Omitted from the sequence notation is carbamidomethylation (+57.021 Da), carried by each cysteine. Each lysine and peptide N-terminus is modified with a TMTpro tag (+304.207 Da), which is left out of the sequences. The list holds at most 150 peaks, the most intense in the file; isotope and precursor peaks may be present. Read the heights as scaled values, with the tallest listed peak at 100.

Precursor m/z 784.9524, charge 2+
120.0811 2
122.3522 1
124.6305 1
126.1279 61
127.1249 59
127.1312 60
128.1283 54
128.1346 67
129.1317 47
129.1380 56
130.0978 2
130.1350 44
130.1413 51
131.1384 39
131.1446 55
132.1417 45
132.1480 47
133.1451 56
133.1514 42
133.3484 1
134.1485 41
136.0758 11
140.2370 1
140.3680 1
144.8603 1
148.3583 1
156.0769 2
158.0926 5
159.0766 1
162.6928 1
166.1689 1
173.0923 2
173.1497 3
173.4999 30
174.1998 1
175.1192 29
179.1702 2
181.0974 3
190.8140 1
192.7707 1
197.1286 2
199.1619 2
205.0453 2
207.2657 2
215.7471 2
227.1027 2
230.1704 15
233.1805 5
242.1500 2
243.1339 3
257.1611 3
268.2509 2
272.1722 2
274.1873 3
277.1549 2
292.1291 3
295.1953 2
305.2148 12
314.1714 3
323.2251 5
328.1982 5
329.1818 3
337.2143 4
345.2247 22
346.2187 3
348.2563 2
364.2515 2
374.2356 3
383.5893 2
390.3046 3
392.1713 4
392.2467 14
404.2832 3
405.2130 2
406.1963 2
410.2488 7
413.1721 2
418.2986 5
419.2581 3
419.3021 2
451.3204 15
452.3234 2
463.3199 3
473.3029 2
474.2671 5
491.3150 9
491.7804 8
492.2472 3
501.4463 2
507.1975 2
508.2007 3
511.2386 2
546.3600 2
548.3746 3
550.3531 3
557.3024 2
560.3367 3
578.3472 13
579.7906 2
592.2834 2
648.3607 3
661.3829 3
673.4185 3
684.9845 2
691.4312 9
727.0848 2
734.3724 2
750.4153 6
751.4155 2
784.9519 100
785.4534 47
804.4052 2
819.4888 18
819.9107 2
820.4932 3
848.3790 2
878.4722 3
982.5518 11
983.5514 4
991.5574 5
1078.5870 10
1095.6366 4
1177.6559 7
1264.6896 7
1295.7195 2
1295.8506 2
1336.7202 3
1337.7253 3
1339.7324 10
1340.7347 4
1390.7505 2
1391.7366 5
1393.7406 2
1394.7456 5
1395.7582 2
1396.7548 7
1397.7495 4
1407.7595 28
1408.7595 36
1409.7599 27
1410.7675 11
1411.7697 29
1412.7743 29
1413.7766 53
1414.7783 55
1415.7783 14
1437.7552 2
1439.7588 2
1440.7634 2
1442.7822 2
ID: SVSIQYLEAVR [almost certain]
Mods: only the fixed ones
Elemental formula: C64[13C]7H118N16[15N]2O21
Mass error: +0.5 ppm
Share of listed intensity explained: 68%
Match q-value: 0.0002
Residues the ladder does not order: none
Annotation: 784.95 precursor++; 128.13 tag reporter; 126.13 tag reporter; 127.13 tag reporter; 127.12 tag reporter; 133.15 tag reporter; 129.14 tag reporter; 131.14 tag reporter; 128.13 tag reporter; 130.14 tag reporter; 785.45 precursor++ isotope; 129.13 tag reporter; 132.15 tag reporter; 132.14 tag reporter; 130.14 tag reporter; 133.15 tag reporter; 134.15 tag reporter; 131.14 tag reporter; 175.12 y1; 345.22 y3; 819.49 b5; 392.25 b1; 578.35 b3; 305.21 whole tag; 136.08 imm(Y); 982.55 b6; 1078.59 y9; 691.43 b4; 491.32 b2; 1177.66 y10; 750.42 y6; 991.56 y8; 328.20 y3-NH3; 158.09 y1-NH3; 474.27 y4; 1095.64 b7; 983.55 b6 isotope; 820.49 b5 isotope; 463.32 a2; 329.18 SIQ internal; 257.16 y2-NH3; 878.47 y7; 274.19 y2; 673.42 b4-H2O; 550.35 a3; 560.34 b3-H2O; 314.17 LEA internal; 492.25 SIQY internal; 405.21 IQY internal; 406.20 YLE internal; 473.30 b2-H2O; 1295.72 b9; 364.25 a1; 751.42 y6 isotope

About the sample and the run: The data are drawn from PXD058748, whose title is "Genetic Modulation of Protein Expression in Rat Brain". The sample is from Rattus norvegicus. Experimental condition: material: whole brain. Enzyme: trypsin. The peptide ions were fragmented by HCD; the mass spectrometer was Orbitrap Fusion.